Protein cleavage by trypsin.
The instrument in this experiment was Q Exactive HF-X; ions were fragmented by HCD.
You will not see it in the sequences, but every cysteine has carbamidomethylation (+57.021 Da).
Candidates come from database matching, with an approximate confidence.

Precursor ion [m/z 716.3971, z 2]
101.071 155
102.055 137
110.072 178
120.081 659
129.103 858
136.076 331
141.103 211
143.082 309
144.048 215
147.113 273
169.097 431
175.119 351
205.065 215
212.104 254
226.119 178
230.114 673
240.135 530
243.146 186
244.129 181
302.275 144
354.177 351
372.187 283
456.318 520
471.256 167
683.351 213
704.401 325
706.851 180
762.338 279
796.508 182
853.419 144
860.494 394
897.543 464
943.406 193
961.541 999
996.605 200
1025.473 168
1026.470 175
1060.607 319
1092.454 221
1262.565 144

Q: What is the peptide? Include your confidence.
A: AATQVTGVTM[Oxidation]PLVK, 0.99

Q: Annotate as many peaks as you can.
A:
147.113	y1
456.318	y4
704.401	y6
860.494	y8
961.541	y9
1060.607	y10
143.082	b2
244.129	b3
372.187	b4
471.256	b5
129.103	y1-H2O
897.543	y9-CH4SO
996.605	y10-CH4SO
226.119	b3-H2O
354.177	b4-H2O
101.071	Imm-Q

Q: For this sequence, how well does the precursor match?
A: The deviation from the calculated m/z of 716.3974 is -0.5 ppm.

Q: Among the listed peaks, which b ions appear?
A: b2, b3, b4 and b5.